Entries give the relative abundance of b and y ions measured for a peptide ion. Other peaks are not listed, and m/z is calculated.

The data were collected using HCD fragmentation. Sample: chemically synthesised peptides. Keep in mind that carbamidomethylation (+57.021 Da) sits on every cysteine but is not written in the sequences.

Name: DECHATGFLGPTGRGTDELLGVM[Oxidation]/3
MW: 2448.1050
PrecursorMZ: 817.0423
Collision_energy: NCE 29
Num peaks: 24
166.053 100 y1
245.077 2 b2
265.122 16 y2
322.143 19 y3
405.107 3 b3
435.227 9 y4
542.166 7 b4
544.727 2 b10++
613.203 8 b5
677.354 6 y6
714.251 6 b6
750.338 3 b14++
771.273 3 b7
829.373 3 b16++
886.886 14 b17++
918.341 7 b8
951.408 36 b18++
1007.950 42 b19++
1023.010 6 y20++
1031.425 7 b9
1064.492 23 b20++
1088.447 2 b10
1093.003 45 b21++
1142.537 12 b22++

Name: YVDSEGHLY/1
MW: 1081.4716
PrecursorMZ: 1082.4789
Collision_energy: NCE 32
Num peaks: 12
263.139 10 b2
295.165 8 y2
378.166 8 b3
432.224 34 y3
489.246 23 y4
618.288 7 y5
651.262 16 b6
705.320 16 y6
788.321 100 b7
820.347 10 y7
901.405 38 b8
919.416 6 y8

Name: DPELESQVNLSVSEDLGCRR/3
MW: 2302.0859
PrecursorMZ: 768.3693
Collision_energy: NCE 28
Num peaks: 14
175.119 8 y1
213.087 17 b2
342.130 62 b3
455.214 16 b4
584.256 21 b5
589.783 7 y10++
661.356 9 y5
703.346 23 y12++
752.880 21 y13++
816.910 18 y14++
860.426 92 y15++
924.947 100 y16++
981.489 56 y17++
1046.010 20 y18++

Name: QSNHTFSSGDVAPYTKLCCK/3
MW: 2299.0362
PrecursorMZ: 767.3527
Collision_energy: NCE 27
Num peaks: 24
147.113 5 y1
307.143 5 y2
467.174 6 y3
486.736 3 y7++
531.218 42 b10++
535.262 96 y8++
570.781 32 y9++
580.258 6 y4
580.752 20 b11++
616.271 8 b12++
620.315 13 y10++
715.316 6 b6
749.855 4 y13++
793.371 7 y14++
809.401 15 y6
866.905 7 y15++
917.429 12 y16++
917.442 12 b17++
972.464 8 y7
1061.428 25 b10
1069.517 100 y8
1140.554 20 y9
1160.497 11 b11
1231.534 22 b12

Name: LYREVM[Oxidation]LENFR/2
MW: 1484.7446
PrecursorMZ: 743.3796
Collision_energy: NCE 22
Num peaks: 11
175.119 50 y1
322.187 13 y2
433.256 35 b3
436.230 100 y3
565.273 16 y4
582.790 16 b9++
661.367 17 b5
825.392 14 y6
1050.529 65 b8
1053.503 23 y8
1164.572 19 b9

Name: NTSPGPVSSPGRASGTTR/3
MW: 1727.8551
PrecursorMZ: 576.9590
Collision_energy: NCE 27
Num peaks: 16
175.119 1 y1
216.098 21 b2
303.130 4 b3
400.183 1 b4
451.744 1 y9++
457.204 1 b5
495.260 1 y10++
538.776 4 y11++
588.310 1 y12++
592.305 1 y6
636.836 9 y13++
665.347 11 y14++
713.873 100 y15++
727.355 1 b16++
757.390 29 y16++
807.913 1 y17++

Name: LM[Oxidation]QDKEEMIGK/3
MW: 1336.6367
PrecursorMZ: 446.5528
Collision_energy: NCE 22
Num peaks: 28
147.113 5 y1
204.134 15 y2
224.633 1 y4++
261.127 16 b2
289.154 1 y5++
316.657 2 b5++
317.218 9 y3
353.676 2 y6++
381.179 9 b6++
389.185 2 b3
417.723 6 y7++
445.700 10 b7++
448.259 15 y4
475.237 12 y8++
504.212 5 b4
511.220 5 b8++
539.266 66 y9++
567.762 2 b9++
577.301 11 y5
596.273 2 b10++
612.784 100 y10++
632.307 2 b5
706.344 6 y6
761.350 2 b6
834.439 1 y7
890.392 3 b7
949.466 1 y8
1021.433 5 b8

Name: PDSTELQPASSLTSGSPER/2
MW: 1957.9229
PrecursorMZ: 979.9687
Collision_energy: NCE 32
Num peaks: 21
175.119 4 y1
213.087 11 b2
300.119 14 b3
401.167 5 b4
401.214 3 y3
488.246 2 y4
530.209 18 b5
545.268 3 y5
594.796 1 y12++
632.300 4 y6
643.293 15 b6
733.348 5 y7
771.352 11 b7
846.432 3 y8
933.464 5 y9
1020.496 7 y10
1091.533 6 y11
1188.585 100 y12
1316.644 18 y13
1429.728 11 y14
1558.771 3 y15

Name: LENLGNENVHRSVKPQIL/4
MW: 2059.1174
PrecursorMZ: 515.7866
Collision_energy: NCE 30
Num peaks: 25
132.102 35 y1
243.134 58 b2
245.186 9 y2
357.177 26 b3
470.297 24 y4
470.801 8 y8++
511.955 3 y13+++
527.282 2 b5
530.962 15 y14+++
539.330 17 y9++
568.657 18 y15+++
588.864 11 y10++
598.392 6 y5
606.671 15 y16+++
638.823 2 b11++
641.325 2 b6
643.682 20 b17+++
645.886 25 y11++
649.685 8 y17+++
710.407 19 y12++
731.873 2 b13++
767.428 19 y13++
795.939 100 y14++
844.447 10 b15++
852.481 14 y15++

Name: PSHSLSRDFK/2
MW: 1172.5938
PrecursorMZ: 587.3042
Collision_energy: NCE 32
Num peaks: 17
147.113 34 y1
185.092 16 b2
294.181 40 y2
322.151 9 b3
383.216 7 y6++
409.183 8 b4
495.262 87 y8++
514.251 8 b9++
538.778 53 y9++
565.309 12 y4
652.341 24 y5
765.425 34 y6
852.457 100 y7
880.427 34 b8
989.516 15 y8
1027.496 10 b9
1076.548 11 y9

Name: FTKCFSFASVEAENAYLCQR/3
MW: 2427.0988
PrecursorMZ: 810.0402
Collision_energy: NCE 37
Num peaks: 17
175.119 36 y1
249.123 12 b2
303.178 24 y2
463.208 72 y3
495.231 7 b8++
537.249 14 b4
576.292 69 y4
684.317 11 b5
739.356 100 y5
771.349 14 b6
810.393 73 y6
924.436 68 y7
1053.478 55 y8
1076.487 10 b9
1124.515 46 y9
1253.558 30 y10
1352.626 10 y11